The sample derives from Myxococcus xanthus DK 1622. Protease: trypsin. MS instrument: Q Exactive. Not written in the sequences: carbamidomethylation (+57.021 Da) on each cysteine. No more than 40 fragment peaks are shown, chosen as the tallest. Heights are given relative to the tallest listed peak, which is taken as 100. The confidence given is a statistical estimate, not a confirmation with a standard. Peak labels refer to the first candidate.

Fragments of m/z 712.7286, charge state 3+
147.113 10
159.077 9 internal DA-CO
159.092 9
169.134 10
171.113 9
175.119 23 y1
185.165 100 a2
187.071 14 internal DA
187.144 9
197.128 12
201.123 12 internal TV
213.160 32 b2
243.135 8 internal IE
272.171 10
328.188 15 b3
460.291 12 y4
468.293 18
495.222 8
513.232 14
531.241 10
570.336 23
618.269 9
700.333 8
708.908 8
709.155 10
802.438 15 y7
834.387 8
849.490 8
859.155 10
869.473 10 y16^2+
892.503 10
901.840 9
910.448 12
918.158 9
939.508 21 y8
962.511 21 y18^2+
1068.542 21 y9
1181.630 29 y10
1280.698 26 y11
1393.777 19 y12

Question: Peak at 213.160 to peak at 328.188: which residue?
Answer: A gap of 115.028 fits aspartate (D), residue mass 115.027.

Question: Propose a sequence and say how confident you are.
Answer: LVDAGSTVIVIEHNLDVVSR
Probability: 99%
Not ruled out: -

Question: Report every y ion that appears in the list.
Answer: y1, y4, y7, y8, y9, y10, y11, y12, y16 and y18.